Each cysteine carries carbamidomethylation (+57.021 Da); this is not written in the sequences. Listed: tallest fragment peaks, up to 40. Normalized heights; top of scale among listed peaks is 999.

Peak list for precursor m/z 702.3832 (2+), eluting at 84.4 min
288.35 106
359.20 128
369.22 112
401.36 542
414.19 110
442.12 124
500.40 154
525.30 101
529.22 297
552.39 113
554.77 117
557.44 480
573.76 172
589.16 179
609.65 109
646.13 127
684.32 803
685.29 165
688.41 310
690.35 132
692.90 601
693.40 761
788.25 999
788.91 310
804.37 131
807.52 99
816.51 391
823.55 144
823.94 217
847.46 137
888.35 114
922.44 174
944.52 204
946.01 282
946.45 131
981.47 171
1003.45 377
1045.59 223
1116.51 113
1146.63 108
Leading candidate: SGLTTQQMGVLLR, 99%
Chemical formula: C59H106N18O19S
Calculated mass: 1402.7602 Da
Backbone bonds with an ion: 9 of 12
Taxon: Prymnesium parvum
Measured neutral mass: 1402.752 Da
Order not fixed by the main ion series: S1-L3, L12-R13
Fragment assignments: [(288.35, "y2"), (401.36, "y3"), (500.40, "y4"), (557.44, "y5"), (688.41, "y6"), (816.51, "y7"), (944.52, "y8"), (1045.59, "y9"), (1146.63, "y10"), (573.76, "y10²⁺"), (359.20, "b4"), (847.46, "b8"), (1003.45, "b10"), (1116.51, "b11"), (693.40, "parent-H2O²⁺")]

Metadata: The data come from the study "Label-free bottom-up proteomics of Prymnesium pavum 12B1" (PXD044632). Taxon: Prymnesium parvum. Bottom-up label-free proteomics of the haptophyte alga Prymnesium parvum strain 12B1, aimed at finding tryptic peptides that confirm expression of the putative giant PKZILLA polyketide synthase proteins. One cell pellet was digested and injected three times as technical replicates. Digest: trypsin. These are CID spectra acquired on Orbitrap Fusion. Expect fragment mass errors of up to 0.5 m/z.